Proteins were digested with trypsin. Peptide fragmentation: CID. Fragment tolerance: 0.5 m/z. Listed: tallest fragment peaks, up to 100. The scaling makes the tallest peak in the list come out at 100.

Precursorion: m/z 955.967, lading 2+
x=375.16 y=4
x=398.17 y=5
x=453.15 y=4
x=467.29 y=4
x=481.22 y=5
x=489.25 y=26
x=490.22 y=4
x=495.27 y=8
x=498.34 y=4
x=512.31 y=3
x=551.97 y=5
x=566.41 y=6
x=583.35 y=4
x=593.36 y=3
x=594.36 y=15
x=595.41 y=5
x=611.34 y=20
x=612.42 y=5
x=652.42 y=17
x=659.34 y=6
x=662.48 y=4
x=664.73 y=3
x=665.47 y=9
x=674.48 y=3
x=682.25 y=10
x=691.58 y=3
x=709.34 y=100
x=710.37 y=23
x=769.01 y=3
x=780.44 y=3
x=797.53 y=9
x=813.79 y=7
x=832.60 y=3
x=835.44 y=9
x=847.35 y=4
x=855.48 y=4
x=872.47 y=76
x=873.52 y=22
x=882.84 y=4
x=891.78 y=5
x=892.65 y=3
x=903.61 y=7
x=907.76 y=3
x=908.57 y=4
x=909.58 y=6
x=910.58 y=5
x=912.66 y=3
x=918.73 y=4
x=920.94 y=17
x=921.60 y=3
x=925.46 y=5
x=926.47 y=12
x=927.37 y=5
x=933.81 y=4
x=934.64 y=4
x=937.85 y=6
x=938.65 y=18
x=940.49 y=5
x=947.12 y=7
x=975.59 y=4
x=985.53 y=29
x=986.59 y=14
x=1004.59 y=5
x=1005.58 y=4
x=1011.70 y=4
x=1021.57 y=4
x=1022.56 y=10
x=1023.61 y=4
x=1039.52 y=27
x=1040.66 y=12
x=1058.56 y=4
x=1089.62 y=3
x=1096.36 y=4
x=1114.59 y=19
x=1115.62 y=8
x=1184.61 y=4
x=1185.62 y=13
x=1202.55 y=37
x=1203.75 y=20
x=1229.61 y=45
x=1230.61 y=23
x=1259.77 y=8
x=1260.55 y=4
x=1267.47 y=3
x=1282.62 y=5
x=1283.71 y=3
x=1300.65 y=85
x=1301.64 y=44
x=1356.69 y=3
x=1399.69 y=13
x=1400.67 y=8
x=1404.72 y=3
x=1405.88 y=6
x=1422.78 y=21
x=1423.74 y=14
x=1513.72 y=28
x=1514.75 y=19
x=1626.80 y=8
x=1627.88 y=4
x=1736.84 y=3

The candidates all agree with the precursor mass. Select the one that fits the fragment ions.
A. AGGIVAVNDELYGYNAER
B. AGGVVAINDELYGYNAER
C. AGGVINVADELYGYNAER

C (AGGVINVADELYGYNAER). Ion matches (b and y): 20 for A, 20 for B and 26 for C.

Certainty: 99%
Assigned peaks:
709.34,y6
1300.65,y11
872.47,y7
1229.61,y10
1301.64,y11 isotope
1202.55,b12
985.53,y8
1513.72,y13
1039.52,b11
489.25,y4
710.37,y6 isotope
1230.61,y10 isotope
873.52,y7 isotope
1422.78,b14
611.34,b7
1203.75,b12 isotope
1514.75,y13 isotope
1114.59,y9
652.42,y5
594.36,b7-NH3
986.59,y8 isotope
1423.74,b14 isotope
1185.62,b12-NH3
1399.69,y12
926.47,b10
1040.66,b11 isotope
1022.56,b11-NH3
797.53,b9
665.47,b8-NH3
495.27,b6-NH3
1626.80,y14
1115.62,y9 isotope
1400.67,y12 isotope
1259.77,b13
947.12,precursor-H2O^2
909.58,b10-NH3
595.41,b7-NH3 isotope
612.42,b7 isotope
1282.62,y11-H2O
927.37,b10 isotope
398.17,b5
1184.61,b12-H2O
908.57,b10-H2O
855.48,y7-NH3
583.35,a7
1023.61,b11-NH3 isotope
1627.88,y14 isotope
490.22,y4 isotope
375.16,y3
1021.57,b11-H2O
1283.71,y11-H2O isotope
593.36,b7-H2O
512.31,b6
1404.72,b14-H2O
780.44,b9-NH3
1736.84,b17